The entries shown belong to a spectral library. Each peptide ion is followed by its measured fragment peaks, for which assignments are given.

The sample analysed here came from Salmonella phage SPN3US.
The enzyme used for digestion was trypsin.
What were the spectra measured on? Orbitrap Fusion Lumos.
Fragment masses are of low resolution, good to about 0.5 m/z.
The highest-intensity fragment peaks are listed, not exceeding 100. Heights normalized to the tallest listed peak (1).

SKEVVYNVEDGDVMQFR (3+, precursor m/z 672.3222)
Masse 120.21, Int. 0.05
Masse 129.25, Int. 0.03
Masse 136.19, Int. 0.03
Masse 147.30, Int. 0.02
Masse 169.23, Int. 0.03
Masse 171.29, Int. 0.02
Masse 173.24, Int. 0.08 [b3++]
Masse 175.18, Int. 0.16 [y1+]
Masse 183.23, Int. 0.02
Masse 185.25, Int. 0.03
Masse 186.21, Int. 0.02
Masse 187.18, Int. 0.02
Masse 197.28, Int. 0.03
Masse 199.27, Int. 0.02
Masse 201.23, Int. 0.08
Masse 213.28, Int. 0.02
Masse 215.28, Int. 0.05
Masse 216.28, Int. 0.02
Masse 228.29, Int. 0.04
Masse 229.24, Int. 0.03
Masse 243.23, Int. 0.02
Masse 260.34, Int. 0.02
Masse 274.34, Int. 0.02
Masse 278.24, Int. 0.02
Masse 280.22, Int. 0.02
Masse 284.30, Int. 0.02
Masse 298.29, Int. 0.04
Masse 312.30, Int. 0.03
Masse 322.29, Int. 0.02
Masse 327.28, Int. 0.02
Masse 328.23, Int. 0.02
Masse 333.29, Int. 0.04
Masse 348.26, Int. 0.02
Masse 353.29, Int. 0.02
Masse 357.31, Int. 0.02
Masse 358.28, Int. 0.05
Masse 369.38, Int. 0.02
Masse 371.32, Int. 0.02
Masse 375.33, Int. 0.02
Masse 377.32, Int. 0.02
Masse 381.30, Int. 0.03
Masse 385.29, Int. 0.02
Masse 387.26, Int. 0.02
Masse 397.31, Int. 0.02
Masse 399.32, Int. 0.05
Masse 425.39, Int. 0.02
Masse 441.40, Int. 0.03
Masse 444.33, Int. 0.03
Masse 446.38, Int. 0.02
Masse 450.34, Int. 0.03
Masse 470.31, Int. 0.02
Masse 474.29, Int. 0.02
Masse 480.35, Int. 0.04
Masse 482.38, Int. 0.04
Masse 484.41, Int. 0.02
Masse 498.38, Int. 0.04
Masse 507.28, Int. 0.02
Masse 508.35, Int. 0.02
Masse 515.36, Int. 0.02
Masse 525.33, Int. 0.02
Masse 526.33, Int. 0.02
Masse 541.36, Int. 0.02
Masse 543.38, Int. 0.10 [b5+]
Masse 544.39, Int. 0.05
Masse 554.36, Int. 0.02
Masse 555.27, Int. 0.02
Masse 559.34, Int. 0.02
Masse 563.52, Int. 0.02
Masse 571.39, Int. 0.03
Masse 572.39, Int. 0.06
Masse 573.36, Int. 0.02
Masse 581.38, Int. 0.07
Masse 584.42, Int. 0.03
Masse 610.42, Int. 0.06
Masse 611.37, Int. 0.04
Masse 612.33, Int. 0.02
Masse 628.45, Int. 1.00
Masse 636.40, Int. 0.02
Masse 637.36, Int. 0.03
Masse 638.29, Int. 0.02
Masse 654.39, Int. 0.20
Masse 655.38, Int. 0.21 [y11++]
Masse 663.41, Int. 0.03
Masse 680.25, Int. 0.05 [y5+]
Masse 706.29, Int. 0.02
Masse 723.32, Int. 0.04
Masse 820.32, Int. 0.04 [b7+]
Masse 821.30, Int. 0.02 [b7+ iso1]
Masse 852.31, Int. 0.05 [y7+]
Masse 881.40, Int. 0.05
Masse 887.34, Int. 0.02
Masse 888.40, Int. 0.03
Masse 919.37, Int. 0.02
Masse 967.32, Int. 0.07 [y8+]
Masse 996.38, Int. 0.05
Masse 1002.42, Int. 0.02
Masse 1078.39, Int. 0.02
Masse 1096.35, Int. 0.04 [y9+]
Masse 1116.43, Int. 0.02
Masse 1143.48, Int. 0.04
Assignment confidence: high, 99%

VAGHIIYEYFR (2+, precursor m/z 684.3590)
Masse 110.11, Int. 0.26 [imm(H)]
Masse 111.15, Int. 0.03
Masse 120.07, Int. 0.06 [imm(F)]
Masse 129.09, Int. 0.05
Masse 130.10, Int. 0.03
Masse 136.07, Int. 0.05 [imm(Y)]
Masse 143.12, Int. 0.09 [a2+]
Masse 147.13, Int. 0.05
Masse 158.20, Int. 0.04
Masse 164.15, Int. 0.04
Masse 167.06, Int. 0.18
Masse 168.02, Int. 0.03
Masse 171.12, Int. 0.09 [b2+]
Masse 175.10, Int. 0.20 [y1+]
Masse 176.15, Int. 0.03
Masse 178.13, Int. 0.06
Masse 183.15, Int. 0.05
Masse 185.13, Int. 0.05
Masse 195.11, Int. 0.29
Masse 196.19, Int. 0.07
Masse 197.16, Int. 0.03
Masse 199.19, Int. 0.03
Masse 201.09, Int. 0.05
Masse 223.24, Int. 0.13
Masse 224.14, Int. 0.04
Masse 235.13, Int. 0.05
Masse 238.12, Int. 0.05
Masse 242.19, Int. 0.07
Masse 243.19, Int. 0.06
Masse 244.11, Int. 0.03
Masse 248.05, Int. 0.03
Masse 251.21, Int. 0.10
Masse 252.22, Int. 0.03
Masse 263.30, Int. 0.07
Masse 266.17, Int. 0.18
Masse 267.13, Int. 0.04
Masse 293.17, Int. 0.03
Masse 294.16, Int. 0.03
Masse 302.22, Int. 0.03
Masse 305.21, Int. 0.07
Masse 308.22, Int. 0.18
Masse 309.15, Int. 0.05
Masse 322.25, Int. 0.05 [y2+]
Masse 330.24, Int. 0.05
Masse 337.21, Int. 0.42 [a4+]
Masse 338.23, Int. 0.14
Masse 351.21, Int. 0.05
Masse 364.25, Int. 0.03
Masse 365.17, Int. 0.47 [b4+]
Masse 366.11, Int. 0.15 [b4+ iso1]
Masse 379.18, Int. 0.11
Masse 380.21, Int. 0.05
Masse 406.21, Int. 0.03
Masse 407.18, Int. 0.03
Masse 421.21, Int. 0.04
Masse 450.26, Int. 0.17 [a5+]
Masse 451.23, Int. 0.10
Masse 468.18, Int. 0.05 [y3-NH3+]
Masse 469.17, Int. 0.04
Masse 478.20, Int. 0.24 [b5+]
Masse 479.27, Int. 0.13
Masse 485.26, Int. 0.14 [y3+]
Masse 486.19, Int. 0.07
Masse 487.26, Int. 0.03
Masse 492.31, Int. 0.04
Masse 507.69, Int. 0.04
Masse 563.32, Int. 0.04 [a6+]
Masse 570.47, Int. 0.08
Masse 571.33, Int. 0.23
Masse 582.21, Int. 0.06
Masse 591.25, Int. 0.06 [b6+]
Masse 592.34, Int. 0.06
Masse 597.28, Int. 0.03
Masse 599.66, Int. 0.15
Masse 600.37, Int. 0.03
Masse 614.23, Int. 0.09 [y4+]
Masse 615.24, Int. 0.08
Masse 635.34, Int. 0.17
Masse 639.35, Int. 0.03
Masse 654.19, Int. 0.04
Masse 655.19, Int. 0.03
Masse 663.33, Int. 0.04
Masse 667.17, Int. 0.03
Masse 675.72, Int. 0.06
Masse 676.40, Int. 0.05
Masse 726.16, Int. 0.03
Masse 777.26, Int. 0.26 [y5+]
Masse 778.27, Int. 0.41
Masse 890.33, Int. 0.49 [y6+]
Masse 891.32, Int. 1.00
Masse 892.18, Int. 0.07
Masse 1003.47, Int. 0.27 [y7+]
Masse 1004.43, Int. 0.70
Masse 1005.51, Int. 0.05
Masse 1011.45, Int. 0.03
Masse 1012.51, Int. 0.05
Masse 1013.55, Int. 0.09
Masse 1014.41, Int. 0.07
Masse 1141.49, Int. 0.03
Masse 1198.51, Int. 0.09
Assignment confidence: high, 99%

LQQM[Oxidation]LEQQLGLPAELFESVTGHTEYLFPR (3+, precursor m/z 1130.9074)
Masse 101.02, Int. 0.12
Masse 120.17, Int. 0.10 [imm(F)]
Masse 131.03, Int. 0.12
Masse 141.14, Int. 0.11
Masse 169.07, Int. 0.21
Masse 175.12, Int. 0.17 [y1+]
Masse 212.24, Int. 0.11
Masse 240.06, Int. 0.13
Masse 242.20, Int. 0.42 [b2+]
Masse 243.18, Int. 0.31
Masse 255.21, Int. 0.10
Masse 257.19, Int. 0.18
Masse 259.13, Int. 0.19
Masse 261.03, Int. 0.16
Masse 272.09, Int. 0.51 [y2+]
Masse 276.11, Int. 0.24
Masse 277.18, Int. 0.13
Masse 285.12, Int. 0.14
Masse 298.11, Int. 0.63
Masse 299.19, Int. 0.17
Masse 344.15, Int. 0.13
Masse 353.11, Int. 0.24 [b3-NH3+]
Masse 368.16, Int. 0.11
Masse 370.18, Int. 0.41 [b3+]
Masse 371.30, Int. 0.31
Masse 372.27, Int. 0.31
Masse 386.14, Int. 0.15
Masse 387.17, Int. 0.28
Masse 389.22, Int. 0.19
Masse 390.10, Int. 0.24
Masse 410.27, Int. 0.14
Masse 411.20, Int. 0.43
Masse 412.21, Int. 0.13
Masse 419.26, Int. 0.38 [y3+]
Masse 432.20, Int. 0.11
Masse 440.24, Int. 0.13
Masse 453.00, Int. 0.13
Masse 468.34, Int. 0.14
Masse 481.21, Int. 0.16
Masse 482.28, Int. 0.14
Masse 499.23, Int. 0.18 [b4-H2O+]
Masse 500.24, Int. 0.26 [b4-NH3+]
Masse 501.20, Int. 0.21
Masse 502.20, Int. 0.12
Masse 517.23, Int. 0.48 [b4+]
Masse 518.25, Int. 0.27
Masse 519.26, Int. 0.16
Masse 522.31, Int. 0.12
Masse 523.25, Int. 0.16
Masse 524.29, Int. 0.12
Masse 532.36, Int. 0.23 [y4+]
Masse 538.25, Int. 0.13
Masse 540.38, Int. 0.11
Masse 558.24, Int. 0.15
Masse 564.45, Int. 0.11
Masse 572.27, Int. 0.12
Masse 581.36, Int. 0.12
Masse 582.30, Int. 0.14
Masse 585.23, Int. 0.12
Masse 602.18, Int. 0.15
Masse 603.29, Int. 0.14
Masse 610.92, Int. 0.15 [y10++]
Masse 612.38, Int. 0.11
Masse 628.32, Int. 0.11
Masse 629.16, Int. 0.16
Masse 630.35, Int. 0.16
Masse 631.22, Int. 0.11
Masse 646.31, Int. 0.16
Masse 669.34, Int. 0.12
Masse 687.28, Int. 0.16
Masse 688.18, Int. 0.16
Masse 694.29, Int. 0.11
Masse 695.29, Int. 0.42 [y5+]
Masse 696.25, Int. 0.20 [y5+ iso1]
Masse 704.04, Int. 0.12 [y12++]
Masse 741.23, Int. 0.10
Masse 756.33, Int. 0.14
Masse 757.28, Int. 0.15
Masse 759.44, Int. 0.21 [b6+]
Masse 774.34, Int. 0.12
Masse 776.36, Int. 0.13
Masse 824.44, Int. 0.12 [y6+]
Masse 870.40, Int. 0.14 [b7-NH3+]
Masse 887.30, Int. 0.14
Masse 898.70, Int. 0.16 [y15++]
Masse 925.38, Int. 0.19 [y7+]
Masse 926.37, Int. 0.22
Masse 1015.40, Int. 0.12 [b8+]
Masse 1038.35, Int. 0.19
Masse 1046.69, Int. 0.20
Masse 1047.56, Int. 1.00
Masse 1062.54, Int. 0.15 [y8+]
Masse 1063.46, Int. 0.10 [y8+ iso1]
Masse 1103.59, Int. 0.14 [y19++]
Masse 1119.48, Int. 0.38 [y9+]
Masse 1120.48, Int. 0.19 [y9+ iso1]
Masse 1121.56, Int. 0.12
Masse 1220.58, Int. 0.34 [y10+]
Masse 1221.55, Int. 0.27 [y10+ iso1]
Masse 1406.54, Int. 0.10 [y12+]
Assignment confidence: high, 99%